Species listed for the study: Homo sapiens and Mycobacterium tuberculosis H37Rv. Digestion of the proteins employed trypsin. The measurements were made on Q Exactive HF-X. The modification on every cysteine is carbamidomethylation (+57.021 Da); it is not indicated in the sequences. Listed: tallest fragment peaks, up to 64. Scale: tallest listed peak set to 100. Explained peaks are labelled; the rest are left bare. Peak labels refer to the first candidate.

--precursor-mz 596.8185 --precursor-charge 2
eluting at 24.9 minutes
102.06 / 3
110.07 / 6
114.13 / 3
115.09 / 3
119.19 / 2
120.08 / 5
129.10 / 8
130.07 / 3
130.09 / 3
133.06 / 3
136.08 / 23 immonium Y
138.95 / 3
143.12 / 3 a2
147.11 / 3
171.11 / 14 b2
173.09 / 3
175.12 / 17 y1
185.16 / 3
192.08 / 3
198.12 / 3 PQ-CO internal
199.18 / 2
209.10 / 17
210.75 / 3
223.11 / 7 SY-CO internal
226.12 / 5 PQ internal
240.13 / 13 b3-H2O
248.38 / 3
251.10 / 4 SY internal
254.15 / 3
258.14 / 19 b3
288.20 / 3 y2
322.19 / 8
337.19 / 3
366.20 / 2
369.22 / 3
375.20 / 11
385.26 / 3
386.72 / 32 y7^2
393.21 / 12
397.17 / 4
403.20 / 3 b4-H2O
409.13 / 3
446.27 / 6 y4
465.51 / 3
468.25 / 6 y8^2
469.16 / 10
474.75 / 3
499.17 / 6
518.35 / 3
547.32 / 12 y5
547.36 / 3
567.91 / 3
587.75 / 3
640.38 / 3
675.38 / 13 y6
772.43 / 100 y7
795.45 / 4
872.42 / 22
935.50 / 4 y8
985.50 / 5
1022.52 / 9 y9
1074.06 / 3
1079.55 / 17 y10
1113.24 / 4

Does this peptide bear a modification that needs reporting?
Modifications to report: none.

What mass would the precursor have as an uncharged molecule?
A neutral mass of 1191.622 Da follows from (m/z − 1.00728) × 2.

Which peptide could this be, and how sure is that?
IGSYPQTSAIR
Assignment confidence: almost certain, 99%

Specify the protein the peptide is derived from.
5-methyltetrahydropteroyltriglutamate--homocysteine methyltransferase (metE, P9WK07, Mycobacterium tuberculosis), residues 437 to 447.

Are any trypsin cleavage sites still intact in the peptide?
It has none.

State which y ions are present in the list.
y1, y2, y4, y5, y6, y7, y8, y9 and y10.

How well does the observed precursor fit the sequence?
Using the theoretical m/z of 596.8197, one obtains an error of -2.0 ppm.